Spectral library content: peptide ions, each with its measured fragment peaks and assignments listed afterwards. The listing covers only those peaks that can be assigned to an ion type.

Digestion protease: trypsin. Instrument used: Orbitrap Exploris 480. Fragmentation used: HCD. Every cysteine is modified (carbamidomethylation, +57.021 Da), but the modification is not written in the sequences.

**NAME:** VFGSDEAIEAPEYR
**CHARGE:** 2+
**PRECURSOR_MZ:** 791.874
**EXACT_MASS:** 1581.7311
- 120.08|88 (imm(F))
- 136.07|13 (imm(Y))
- 141.10|3 (internal-AP-28)
- 145.06|3 (internal-GS)
- 169.10|5 (internal-AP)
- 175.12|23 (y1)
- 185.13|3 (internal-AI)
- 201.09|4 (internal-EA)
- 203.06|5 (internal-SD)
- 205.10|11 (internal-FG)
- 219.15|100 (a2)
- 227.10|3 (internal-PE)
- 242.08|6 (internal-GSD-18)
- 245.07|9 (internal-DE)
- 247.14|37 (b2)
- 260.09|5 (internal-GSD)
- 274.12|3 (internal-FGS-18)
- 292.13|7 (internal-FGS)
- 304.16|20 (b3)
- 314.17|4 (internal-EAI)
- 316.11|11 (internal-DEA)
- 321.15|3 (y2-17)
- 332.11|3 (internal-SDE)
- 338.18|32 (y2)
- 391.19|4 (b4)
- 403.14|5 (internal-SDEA)
- 407.15|12 (internal-FGSD)
- 467.22|3 (y3)
- 488.21|3 (b5-18)
- 506.22|5 (b5)
- 547.25|16 (y4-17)
- 564.27|54 (y4)
- 617.26|3 (b6-18)
- 618.28|5 (y5-17)
- 635.31|67 (y5)
- 706.30|6 (b7)
- 746.34|6 (y6-18)
- 764.35|89 (y6)
- 877.43|73 (y7)
- 948.47|61 (y8)
- 1059.50|7 (y9-18)
- 1077.51|36 (y9)
- 1192.54|28 (y10)
- 1279.57|20 (y11)
- 1336.59|93 (y12)
- 1483.66|8 (y13)
END
Assignment confidence: near certain

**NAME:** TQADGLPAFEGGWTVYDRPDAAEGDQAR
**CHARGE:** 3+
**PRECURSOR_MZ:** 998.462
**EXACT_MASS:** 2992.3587
- 120.08|8 (imm(F))
- 136.07|16 (imm(Y))
- 143.12|4 (internal-GL-28)
- 169.10|5 (internal-PA)
- 171.11|5 (internal-GL)
- 175.12|8 (y1)
- 183.15|5 (internal-LP-28)
- 200.10|7 (internal-QA)
- 201.12|4 (internal-TV)
- 211.14|3 (internal-LP)
- 230.11|19 (b2)
- 244.09|5 (internal-DQ)
- 301.15|5 (b3)
- 315.13|4 (internal-QAD)
- 357.18|3 (internal-ADGL)
- 374.21|12 (y3)
- 416.17|3 (b4)
- 455.18|3 (b5-18)
- 546.25|4 (y5)
- 558.28|8 (a6)
- 568.27|8 (b6-18)
- 569.26|5 (b6-17)
- 586.28|5 (b6)
- 593.28|5 (y11^2)
- 817.37|14 (y8)
- 832.38|3 (y15^2)
- 982.44|11 (y18^2)
- 1029.46|4 (y10)
- 1046.96|6 (y19^2)
- 1120.51|8 (y20^2)
- 1156.01|6 (y21^2)
- 1168.54|4 (y11-17)
- 1185.55|7 (y11)
- 1196.04|7 (y22-17^2)
- 1204.54|100 (y22^2)
- 1289.60|10 (y24^2)
- 1347.11|6 (y25^2)
- 1382.63|10 (y26^2)
END
Assignment confidence: near certain

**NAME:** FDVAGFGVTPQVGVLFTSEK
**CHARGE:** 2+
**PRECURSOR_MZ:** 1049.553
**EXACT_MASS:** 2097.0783
- 120.08|44 (imm(F))
- 129.10|31 (y1-18)
- 130.08|6 (y1-17)
- 143.12|6 (internal-VA-28)
- 147.11|17 (y1)
- 157.10|5 (internal-GV)
- 171.11|9 (internal-VA)
- 173.13|5 (internal-VT-28)
- 183.11|6 (internal-VT-18)
- 185.16|6 (internal-VL-28)
- 201.12|9 (internal-VT)
- 205.09|6 (internal-GF)
- 213.16|5 (internal-VL)
- 226.12|15 (internal-PQ)
- 228.13|12 (internal-QV)
- 235.11|9 (a2)
- 258.14|11 (y2-18)
- 262.12|6 (internal-GFG)
- 263.10|30 (b2)
- 276.13|6 (internal-AGF)
- 286.14|8 (internal-DVA)
- 325.18|11 (internal-PQV)
- 334.17|5 (a3)
- 343.16|7 (internal-DVAG)
- 362.17|19 (b3)
- 363.18|12 (y3)
- 382.20|7 (internal-PQVG)
- 405.21|5 (internal-FGVT)
- 462.23|14 (a5)
- 464.23|21 (y4)
- 490.22|12 (b5)
- 602.83|6 (y11^2)
- 609.30|7 (a6)
- 611.30|21 (y5)
- 637.29|6 (b6)
- 676.30|6 (b7-18)
- 694.31|8 (b7)
- 724.38|25 (y6)
- 823.44|6 (y7)
- 876.42|5 (b9-18)
- 880.47|32 (y8)
- 894.44|5 (b9)
- 973.46|5 (b10-18)
- 979.54|16 (y9)
- 1107.58|6 (y10)
- 1186.62|7 (y11-18)
- 1204.65|100 (y11)
- 1288.67|5 (y12-17)
- 1305.69|53 (y12)
- 1404.74|9 (y13)
- 1461.79|35 (y14)
- 1608.86|9 (y15)
- 1665.86|12 (y16)
END
Assignment confidence: very likely

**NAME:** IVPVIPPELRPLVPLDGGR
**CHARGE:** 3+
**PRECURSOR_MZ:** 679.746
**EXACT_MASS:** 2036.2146
- 169.13|35 (internal-VP-28)
- 175.12|3 (y1)
- 183.15|2 (internal-IP-28)
- 185.16|21 (a2)
- 197.13|64 (internal-VP)
- 201.12|1 (internal-LD-28)
- 211.14|2 (internal-IP)
- 213.16|8 (b2)
- 229.12|1 (internal-LD)
- 289.16|20 (y3)
- 307.66|2 (y6^2)
- 310.21|13 (b3)
- 593.33|1 (internal-PPELR)
- 596.86|6 (y11^2)
- 609.02|1 (y17^3)
- 614.32|3 (y6)
- 709.90|12 (y13^2)
- 749.43|2 (y14-18^2)
- 749.92|8 (y14-17^2)
- 758.43|100 (y14^2)
- 814.97|30 (y15^2)
- 864.51|10 (y16^2)
- 913.03|35 (y17^2)
- 923.52|4 (y9)
- 1498.82|1 (y14-17)
END
Assignment confidence: near certain

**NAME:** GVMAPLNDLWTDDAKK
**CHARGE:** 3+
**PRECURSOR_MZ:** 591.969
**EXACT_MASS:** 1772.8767
- 129.10|100 (a2)
- 130.09|13 (y1-17)
- 147.11|25 (y1)
- 157.10|12 (b2)
- 159.09|17 (imm(W))
- 275.21|7 (y2)
- 288.13|7 (b3)
- 325.19|6 (internal-PLN)
- 343.16|6 (internal-LND)
- 440.21|11 (internal-PLND)
- 576.29|4 (y5)
- 677.34|12 (y6)
- 683.34|5 (b7)
- 708.35|12 (y12^2)
- 863.42|15 (y7)
- 976.51|5 (y8)
- 1205.57|11 (y10)
- 1318.65|5 (y11)
END
Assignment confidence: near certain